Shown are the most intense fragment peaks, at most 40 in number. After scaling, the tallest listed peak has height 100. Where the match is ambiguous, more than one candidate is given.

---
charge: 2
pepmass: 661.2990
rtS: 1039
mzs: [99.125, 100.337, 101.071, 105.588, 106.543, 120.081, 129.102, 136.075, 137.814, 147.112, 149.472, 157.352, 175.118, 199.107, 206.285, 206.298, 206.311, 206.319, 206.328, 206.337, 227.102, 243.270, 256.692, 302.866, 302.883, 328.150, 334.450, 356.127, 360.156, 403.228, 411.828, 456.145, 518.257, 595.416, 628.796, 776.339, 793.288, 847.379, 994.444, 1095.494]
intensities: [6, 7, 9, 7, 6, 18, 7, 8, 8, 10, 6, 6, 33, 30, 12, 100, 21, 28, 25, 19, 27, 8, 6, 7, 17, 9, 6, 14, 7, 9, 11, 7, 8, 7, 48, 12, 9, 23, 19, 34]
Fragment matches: 175.118 -> y1 | 403.228 -> y3 | 518.257 -> y4 | 776.339 -> y6 | 847.379 -> y7 | 994.444 -> y8 | 1095.494 -> y9 | 227.102 -> b2 | 328.150 -> b3 | 199.107 -> a2 | 120.081 -> imm. F
Best hit: PETFAEEDIDR, 0.99
Formula: C56H84N14O23; Matched intensity: 34%; Source protein: Small ribosomal subunit protein uS9m (Mrps9, Q9D7N3); Protein positions: 96-106; Observed mass: 1320.583 Da; Cleavage: one end was not made by the enzyme

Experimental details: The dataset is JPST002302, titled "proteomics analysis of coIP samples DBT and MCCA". The sample was obtained from Mus musculus. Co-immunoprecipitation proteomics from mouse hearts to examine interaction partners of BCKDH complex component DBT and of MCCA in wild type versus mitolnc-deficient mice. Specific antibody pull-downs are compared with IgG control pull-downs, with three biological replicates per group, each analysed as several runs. Recorded for this sample: genotype: wild type; treatment: IgG control pull-down. The protease here was trypsin. Peptides were fragmented with HCD and the spectra were recorded on Q Exactive.